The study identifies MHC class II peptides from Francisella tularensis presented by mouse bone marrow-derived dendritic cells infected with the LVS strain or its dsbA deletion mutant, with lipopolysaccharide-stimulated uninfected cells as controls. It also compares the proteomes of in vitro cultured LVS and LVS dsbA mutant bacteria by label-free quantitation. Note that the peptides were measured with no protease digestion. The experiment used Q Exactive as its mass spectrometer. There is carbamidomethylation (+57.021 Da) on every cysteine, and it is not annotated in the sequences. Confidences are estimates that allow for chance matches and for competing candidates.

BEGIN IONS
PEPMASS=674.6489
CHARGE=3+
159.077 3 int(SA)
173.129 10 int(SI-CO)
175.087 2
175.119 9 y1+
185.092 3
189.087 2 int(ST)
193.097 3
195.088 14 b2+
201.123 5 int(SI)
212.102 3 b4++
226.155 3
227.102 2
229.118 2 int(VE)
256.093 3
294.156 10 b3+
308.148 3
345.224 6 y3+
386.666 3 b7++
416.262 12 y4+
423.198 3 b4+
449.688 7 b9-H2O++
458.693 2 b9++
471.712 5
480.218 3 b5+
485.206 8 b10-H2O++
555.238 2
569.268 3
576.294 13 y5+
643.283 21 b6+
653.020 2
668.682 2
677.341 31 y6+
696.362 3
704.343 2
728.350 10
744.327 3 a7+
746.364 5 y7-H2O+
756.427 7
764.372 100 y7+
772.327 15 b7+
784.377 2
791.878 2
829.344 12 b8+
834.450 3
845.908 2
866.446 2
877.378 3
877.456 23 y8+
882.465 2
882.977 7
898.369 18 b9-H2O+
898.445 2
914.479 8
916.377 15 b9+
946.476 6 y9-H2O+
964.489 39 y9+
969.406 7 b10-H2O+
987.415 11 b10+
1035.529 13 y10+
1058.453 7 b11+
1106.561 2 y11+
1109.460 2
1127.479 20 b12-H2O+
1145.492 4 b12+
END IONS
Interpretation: GHVEGYEGSAASISTCAGLR (prob. 99%)
PTMs: only the fixed ones
Error: -1.2 ppm
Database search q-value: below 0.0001
Taxon: Mus musculus
Measured neutral mass: 2020.925 Da
Order taken from the database: G1-H2, G18-L19